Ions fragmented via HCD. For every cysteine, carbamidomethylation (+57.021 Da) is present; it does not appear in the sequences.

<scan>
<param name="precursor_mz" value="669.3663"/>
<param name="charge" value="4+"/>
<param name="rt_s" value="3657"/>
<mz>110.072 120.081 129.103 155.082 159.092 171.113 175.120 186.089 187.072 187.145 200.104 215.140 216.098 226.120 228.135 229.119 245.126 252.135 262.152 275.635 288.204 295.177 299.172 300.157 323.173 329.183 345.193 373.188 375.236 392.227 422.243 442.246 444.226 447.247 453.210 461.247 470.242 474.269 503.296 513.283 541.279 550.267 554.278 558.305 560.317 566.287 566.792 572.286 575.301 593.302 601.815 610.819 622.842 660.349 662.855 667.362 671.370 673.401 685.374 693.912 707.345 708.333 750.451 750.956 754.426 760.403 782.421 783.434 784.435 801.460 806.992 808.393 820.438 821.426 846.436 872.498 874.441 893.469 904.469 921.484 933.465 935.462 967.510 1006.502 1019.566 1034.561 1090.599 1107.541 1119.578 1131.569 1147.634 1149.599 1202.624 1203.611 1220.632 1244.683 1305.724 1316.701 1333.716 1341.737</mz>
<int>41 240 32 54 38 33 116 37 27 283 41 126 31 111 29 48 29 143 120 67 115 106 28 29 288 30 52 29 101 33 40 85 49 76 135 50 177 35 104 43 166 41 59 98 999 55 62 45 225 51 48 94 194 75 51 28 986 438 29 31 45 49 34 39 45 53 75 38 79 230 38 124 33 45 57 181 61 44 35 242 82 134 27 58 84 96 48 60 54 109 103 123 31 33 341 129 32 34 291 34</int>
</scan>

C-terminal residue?
The residue is arginine (R).

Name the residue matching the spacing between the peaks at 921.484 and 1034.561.
The gap amounts to 113.077; the matching residue is leucine or isoleucine (L/I) at residue mass 113.084.

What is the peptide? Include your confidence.
TLNLDHNLIDALPPGAFAQLGQLSR
Reliability: very high, 99%

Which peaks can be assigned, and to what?
110.072: H immonium
120.081: F immonium
155.082: int. PG
171.113: int. LG
175.120: y1
186.089: int. GQ
187.072: int. DA
187.145: a2
200.104: int. AQ
215.140: b2
226.120: int. PGA
228.135: int. LN
229.119: int. LD
245.126: y2-17
252.135: int. PPG
262.152: y2
299.172: int. QLG
300.157: int. IDA
323.173: int. PPGA
329.183: b3
373.188: int. PGAF
375.236: y3
392.227: y7-18^2+
444.226: int. PGAFA
461.247: b8^2+
470.242: int. PPGAF
503.296: y4
541.279: int. PPGAFA
560.317: y5
566.792: b10-17^2+
572.286: int. PGAFAQ
575.301: b10^2+
601.815: b11-18^2+
610.819: b11^2+
622.842: y12^2+
662.855: y13-17^2+
667.362: b12^2+
671.370: y13^2+
673.401: y6
754.426: y15-18^2+
784.435: y7-17
801.460: y7
808.393: b7
872.498: y8
893.469: b17-17^2+
921.484: b8
1019.566: y9
1034.561: b9
1090.599: y10
1147.634: y11
1149.599: b10
1202.624: b11-18
1203.611: b11-17
1220.632: b11
1244.683: y12
1305.724: a12
1316.701: b12-17
1333.716: b12
1341.737: y13

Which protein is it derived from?
Leucine-rich repeat and fibronectin type-III domain-containing protein 4 (LRFN4, Q6PJG9), residues 173 to 197.

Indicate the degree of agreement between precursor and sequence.
Error +4.6 ppm vs. calculated m/z 669.3632.

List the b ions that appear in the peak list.
b2, b3, b7, b8, b9, b10, b11 and b12.

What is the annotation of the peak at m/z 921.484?
m/z: 921.484 | Ion: b8 | Description: the first 8 residues (TLNLDHNL), charge 1+